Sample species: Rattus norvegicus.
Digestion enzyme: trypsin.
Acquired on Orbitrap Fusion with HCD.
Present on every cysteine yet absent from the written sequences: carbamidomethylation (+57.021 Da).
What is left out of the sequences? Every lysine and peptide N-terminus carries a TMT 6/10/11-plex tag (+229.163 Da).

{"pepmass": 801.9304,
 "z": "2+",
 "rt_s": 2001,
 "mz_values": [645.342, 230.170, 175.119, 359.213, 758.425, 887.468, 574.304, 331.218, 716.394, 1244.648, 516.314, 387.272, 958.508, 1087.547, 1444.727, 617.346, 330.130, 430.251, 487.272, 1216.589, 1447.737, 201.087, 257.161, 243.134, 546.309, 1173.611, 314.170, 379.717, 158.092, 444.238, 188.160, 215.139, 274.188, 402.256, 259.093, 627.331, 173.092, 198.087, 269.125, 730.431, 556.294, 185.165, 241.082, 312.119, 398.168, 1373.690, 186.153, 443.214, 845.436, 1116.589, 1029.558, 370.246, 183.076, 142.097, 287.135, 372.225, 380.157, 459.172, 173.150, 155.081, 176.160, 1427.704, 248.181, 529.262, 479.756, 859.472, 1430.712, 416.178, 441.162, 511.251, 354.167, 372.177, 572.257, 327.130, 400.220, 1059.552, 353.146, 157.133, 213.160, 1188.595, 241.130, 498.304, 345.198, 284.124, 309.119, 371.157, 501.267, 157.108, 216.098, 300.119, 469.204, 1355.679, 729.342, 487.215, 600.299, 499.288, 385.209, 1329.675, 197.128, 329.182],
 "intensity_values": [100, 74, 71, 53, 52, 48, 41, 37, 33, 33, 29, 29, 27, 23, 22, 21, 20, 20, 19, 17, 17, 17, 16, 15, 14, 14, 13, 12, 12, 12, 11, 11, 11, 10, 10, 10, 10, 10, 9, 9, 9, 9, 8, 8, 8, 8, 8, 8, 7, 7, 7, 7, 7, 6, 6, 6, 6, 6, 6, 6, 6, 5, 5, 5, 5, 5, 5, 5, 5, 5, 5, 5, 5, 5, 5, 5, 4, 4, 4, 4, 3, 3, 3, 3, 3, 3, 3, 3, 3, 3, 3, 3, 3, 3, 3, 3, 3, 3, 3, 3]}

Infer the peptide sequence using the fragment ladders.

The precursor's neutral mass is 1601.846 Da, given m/z 801.9304 and charge 2+.

Reading the y ions from the C-terminus, with water plus a proton (19.018) as the start:
y1 175.119: +156.101 = R
y2 274.188: +99.069 = V
y3 387.272: +113.084 = L/I
y4 516.314: +129.042 = E
y6 716.394: +200.080 = perhaps A + E (order unknown)
y7 845.436: +129.042 = E
y9 1029.558: +184.122 = perhaps A + L/I (order unknown)
y10 1116.589: +87.031 = S
y11 1173.611: +57.022 = G
y12 1244.648: +71.037 = A
From the final y ion to the full peptide (MH+): 358.21 = E with the terminal +229.16

b ions in order from the N-terminus, measured from a proton (1.007):
b1 359.213: +358.206 = E with the terminal +229.16
b2 430.251: +71.038 = A
b3 487.272: +57.021 = G
b4 574.304: +87.032 = S
b5 645.342: +71.038 = A
b6 758.425: +113.083 = L/I
b7 887.468: +129.043 = E
b8 958.508: +71.040 = A
b9 1087.547: +129.039 = E
b10 1216.589: +129.042 = E
b11 1329.675: +113.086 = L/I
Step from the final b ion to the whole peptide (MH+ - H2O): 255.17 = perhaps R + V (order unknown)

With a calculated mass of 1601.846 Da, EAGSAIEAEELVR is the matched peptide. These steps cannot tell L from I.

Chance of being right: 0.99
Fragment assignments:
b5 645.342
tag ion 230.170
y1 175.119
b1 359.213
b6 758.425
b7 887.468
b4 574.304
a1 331.218
y6 716.394
y12 1244.648
y4 516.314
y3 387.272
b8 958.508
b9 1087.547
a5 617.346
int. EAE 330.130
b2 430.251
b3 487.272
b10 1216.589
int. EA 201.087
y2-NH3 257.161
int. IE 243.134
a4 546.309
y11 1173.611
int. AIE 314.170
y1-NH3 158.092
int. IE-CO 215.139
y2 274.188
a2 402.256
int. EE 259.093
b5-H2O 627.331
int. EA-CO 173.092
int. AGS-H2O 198.087
a6 730.431
b4-H2O 556.294
int. LV-CO 185.165
int. EE-H2O 241.082
int. EAE-H2O 312.119
int. IEAE 443.214
y7 845.436
y10 1116.589
y9 1029.558
y3-NH3 370.246
int. EA-H2O 183.076
int. AGSA 287.135
int. EAEE 459.172
a7 859.472
int. EEL-H2O 354.167
int. EEL 372.177
a9 1059.552
int. LV 213.160
a10 1188.595
y4-H2O 498.304
y1-H2O 157.108
int. AGS 216.098
y4-NH3 499.288
int. AIEA 385.209
b11 1329.675
int. GSAI 329.182